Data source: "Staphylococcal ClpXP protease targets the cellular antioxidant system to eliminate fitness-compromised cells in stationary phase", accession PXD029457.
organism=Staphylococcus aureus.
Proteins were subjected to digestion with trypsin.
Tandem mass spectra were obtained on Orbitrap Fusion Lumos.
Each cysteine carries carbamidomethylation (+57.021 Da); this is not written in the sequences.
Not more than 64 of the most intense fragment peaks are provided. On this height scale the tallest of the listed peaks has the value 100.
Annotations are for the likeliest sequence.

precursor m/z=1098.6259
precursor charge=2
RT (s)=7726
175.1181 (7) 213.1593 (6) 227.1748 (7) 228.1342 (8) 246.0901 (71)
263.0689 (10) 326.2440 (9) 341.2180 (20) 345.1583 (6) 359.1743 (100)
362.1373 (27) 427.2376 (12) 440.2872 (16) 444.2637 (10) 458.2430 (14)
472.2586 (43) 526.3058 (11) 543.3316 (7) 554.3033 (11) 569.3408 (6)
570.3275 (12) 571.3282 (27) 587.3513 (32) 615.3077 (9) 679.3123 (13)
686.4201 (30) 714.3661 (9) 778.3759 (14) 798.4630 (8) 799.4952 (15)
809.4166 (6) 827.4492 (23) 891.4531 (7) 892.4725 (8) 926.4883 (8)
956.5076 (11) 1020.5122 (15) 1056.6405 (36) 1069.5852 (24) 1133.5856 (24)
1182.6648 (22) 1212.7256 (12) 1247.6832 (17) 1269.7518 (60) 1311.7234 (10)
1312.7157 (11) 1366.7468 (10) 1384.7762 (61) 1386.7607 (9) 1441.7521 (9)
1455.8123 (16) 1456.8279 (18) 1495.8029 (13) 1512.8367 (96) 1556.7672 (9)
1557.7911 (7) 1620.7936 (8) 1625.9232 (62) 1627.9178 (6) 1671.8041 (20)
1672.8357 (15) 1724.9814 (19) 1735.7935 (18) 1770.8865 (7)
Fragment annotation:
587.3513: y5
686.4201: y6 +V
799.4952: y7 +L
1056.6405: y10 +GSL
1212.7256: y12 +GV
1269.7518: y13 +G
1384.7762: y14 +N(+0.98)
1455.8123: y15 +A
1512.8367: y16 +G
1625.9232: y17 +I
1724.9814: y18 +V
246.0901: b2 +MN
359.1743: b3 +I
472.2586: b4 +L
571.3282: b5 +V
570.3275: y5-17
1495.8029: y16-17
554.3033: b5-17
444.2637: a4
543.3316: a5
213.1593: internal LV
227.1748: internal IL
228.1342: internal NI
326.2440: internal ILV
341.2180: internal NIL
440.2872: internal NILV
1456.8279: y15+i
ID: MNILVIGAN(+0.98)GGVGSLLVQQLAK
Match probability: 0.99
Mods: deamidation on N9; Elemental formula: C97H170N26O29S; Matched intensity: 64%; Cleavages seen: 13 of 21